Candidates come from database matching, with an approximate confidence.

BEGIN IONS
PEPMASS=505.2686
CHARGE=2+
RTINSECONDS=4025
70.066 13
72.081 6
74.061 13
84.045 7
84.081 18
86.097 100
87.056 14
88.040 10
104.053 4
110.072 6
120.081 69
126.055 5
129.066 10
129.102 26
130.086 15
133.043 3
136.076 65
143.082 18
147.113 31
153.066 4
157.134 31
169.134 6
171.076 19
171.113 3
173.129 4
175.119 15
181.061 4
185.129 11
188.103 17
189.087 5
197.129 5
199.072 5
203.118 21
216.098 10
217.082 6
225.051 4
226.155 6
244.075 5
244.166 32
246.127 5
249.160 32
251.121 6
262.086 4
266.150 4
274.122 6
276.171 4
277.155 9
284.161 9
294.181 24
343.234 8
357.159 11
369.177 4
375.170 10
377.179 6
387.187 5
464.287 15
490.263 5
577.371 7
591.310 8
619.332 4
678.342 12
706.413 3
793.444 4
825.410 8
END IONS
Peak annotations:
175.119 → y1+
377.179 → y3+
490.263 → y4+
591.310 → y5+
678.342 → y6+
825.410 → y7+
185.129 → b2+
157.134 → a2+
74.061 → T immonium
86.097 → L/I immonium
88.040 → D immonium
120.081 → F immonium
Best hit: ALFSTISDR
Assignment confidence: 0.95
Lower-ranked matches: none
PTMs: none; Bond coverage: 6 of 8; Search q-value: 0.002; Protein match: Monofunctional glycosyltransferase (mgt, Q99T05); Measured neutral mass: 1008.523 Da; Stretches of unproven order: A1-L2, S7-D8
Apparently also in the isolation window: NTSEIGLFK (2+), giving y1+ 147.113, b2+ 216.098, y2+ 294.181, y4+ 464.287, y5+ 577.371, y6+ 706.413, y7+ 793.444

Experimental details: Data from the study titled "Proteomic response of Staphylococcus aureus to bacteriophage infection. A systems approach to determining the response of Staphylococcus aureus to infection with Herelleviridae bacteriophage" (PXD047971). The analysed material came from Staphylococcus aureus. Conditions of this sample: strain: SA191REV (sequence type 239); material: cells; medium: LB. Proteins were subjected to digestion with trypsin. Instrument: Q Exactive HF.